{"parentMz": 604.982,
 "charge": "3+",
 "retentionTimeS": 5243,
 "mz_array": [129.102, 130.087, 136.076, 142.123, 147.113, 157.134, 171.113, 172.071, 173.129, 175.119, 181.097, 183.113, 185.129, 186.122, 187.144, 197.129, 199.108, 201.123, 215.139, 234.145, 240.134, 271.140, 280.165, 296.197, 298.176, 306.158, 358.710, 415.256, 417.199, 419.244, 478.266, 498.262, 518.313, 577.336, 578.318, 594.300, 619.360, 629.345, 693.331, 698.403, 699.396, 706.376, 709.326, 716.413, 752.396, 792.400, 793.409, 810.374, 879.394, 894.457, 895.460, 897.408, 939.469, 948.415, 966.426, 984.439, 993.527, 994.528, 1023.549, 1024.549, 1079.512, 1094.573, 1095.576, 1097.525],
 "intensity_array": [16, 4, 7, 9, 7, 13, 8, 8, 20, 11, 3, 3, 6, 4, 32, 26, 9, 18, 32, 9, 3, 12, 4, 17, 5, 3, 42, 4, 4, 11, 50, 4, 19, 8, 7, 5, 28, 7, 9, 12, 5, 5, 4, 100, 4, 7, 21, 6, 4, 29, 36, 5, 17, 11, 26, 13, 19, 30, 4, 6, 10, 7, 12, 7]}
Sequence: GSLQAHDTSSLPTVIMR (confidence 99%)
Mods: none
Elemental formula: C76H129N23O26S
Theoretical neutral mass: 1811.9200 Da
Intensity explained: 36%
Bonds covered: 11 of 16
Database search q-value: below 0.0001
Order not shown by the fragments: G1-H6
Interpreted peaks: 175.12 is y1+ | 306.16 is y2+ | 419.24 is y3+ | 518.31 is y4+ | 619.36 is y5+ | 716.41 is y6+ | 358.71 is y6++ | 415.26 is y7++ | 594.30 is b6+ | 709.33 is b7+ | 810.37 is b8+ | 897.41 is b9+ | 984.44 is b10+ | 1097.53 is b11+ | 698.40 is y6-H2O+ | 240.13 is b3-H2O+ | 879.39 is b9-H2O+ | 966.43 is b10-H2O+ | 1079.51 is b11-H2O+ | 280.17 is internal SLP-H2O | 298.18 is internal SLP
Probably mixed in: ITVTSEVPFSK [z=2] - 147.11 is y1+ | 215.14 is b2+ | 234.15 is y2+ | 478.27 is y4+ | 577.34 is y5+ | 706.38 is y6+ | 793.41 is y7+ | 894.46 is y8+ | 993.53 is y9+ | 1094.57 is y10+

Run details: The study's record names Homo sapiens and Mus musculus. Proteins were digested with trypsin. Acquisition instrument: Q Exactive.